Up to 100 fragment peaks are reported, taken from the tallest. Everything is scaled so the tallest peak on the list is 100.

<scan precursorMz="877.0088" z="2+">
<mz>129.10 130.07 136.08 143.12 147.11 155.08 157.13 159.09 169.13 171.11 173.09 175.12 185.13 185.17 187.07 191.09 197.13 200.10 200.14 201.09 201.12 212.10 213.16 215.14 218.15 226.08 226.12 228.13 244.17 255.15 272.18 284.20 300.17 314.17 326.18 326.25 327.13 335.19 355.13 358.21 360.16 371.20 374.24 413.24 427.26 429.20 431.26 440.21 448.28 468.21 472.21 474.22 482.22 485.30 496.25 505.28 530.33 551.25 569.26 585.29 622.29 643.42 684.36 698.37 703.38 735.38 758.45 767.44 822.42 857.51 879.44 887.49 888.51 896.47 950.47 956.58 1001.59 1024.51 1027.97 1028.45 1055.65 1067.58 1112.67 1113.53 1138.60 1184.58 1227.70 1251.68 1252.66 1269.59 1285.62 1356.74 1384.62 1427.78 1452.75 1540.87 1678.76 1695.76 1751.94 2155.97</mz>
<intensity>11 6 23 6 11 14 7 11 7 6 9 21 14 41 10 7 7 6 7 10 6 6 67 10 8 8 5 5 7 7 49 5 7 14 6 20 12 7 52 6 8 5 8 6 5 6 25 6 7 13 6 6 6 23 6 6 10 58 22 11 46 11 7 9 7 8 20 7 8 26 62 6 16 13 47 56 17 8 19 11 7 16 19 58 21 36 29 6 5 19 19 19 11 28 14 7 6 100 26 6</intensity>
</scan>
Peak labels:
- 129.10: y1-H2O
- 147.11: y1
- 185.17: a2
- 200.14: y2-H2O
- 201.12: y2-NH3
- 213.16: b2
- 218.15: y2
- 228.13: int GVA
- 284.20: int VIA
- 314.17: int IAE
- 326.25: b3
- 374.24: y4
- 413.24: int VIAE
- 427.26: int VVDL
- 429.20: int IAED
- 431.26: y5
- 530.33: y6
- 643.42: y7
- 698.37: b7
- 758.45: y8
- 857.51: y9
- 956.58: y10
- 1055.65: y11
- 1112.67: y12
- 1227.70: y13
- 1356.74: y14
- 1427.78: y15
- 1540.87: y16
ID: IVIAEDGVVVDLVGGVAK (99%)
Modified residues: none
Formula: C79H137N19O25
Calculated monoisotopic mass: 1752.0033 Da
Precursor mass error: -0.1 ppm
Explained intensity: 30%
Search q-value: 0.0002
From protein: Ribonuclease J (rnj, A0ABY3YXA4)
Residues: 422-439
Species: Streptomyces rimosus
Stretches of unproven order: I1-V2, G15-V16

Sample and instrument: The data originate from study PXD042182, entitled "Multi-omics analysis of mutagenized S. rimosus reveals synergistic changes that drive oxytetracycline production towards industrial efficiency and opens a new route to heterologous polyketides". The sample derives from Streptomyces rimosus subsp. rimosus. Sample details: material: cells. Digestion protease: trypsin. Instrument | Q Exactive HF. Fragment m/z values are singly charged equivalents where a charge could be assigned, and as recorded otherwise.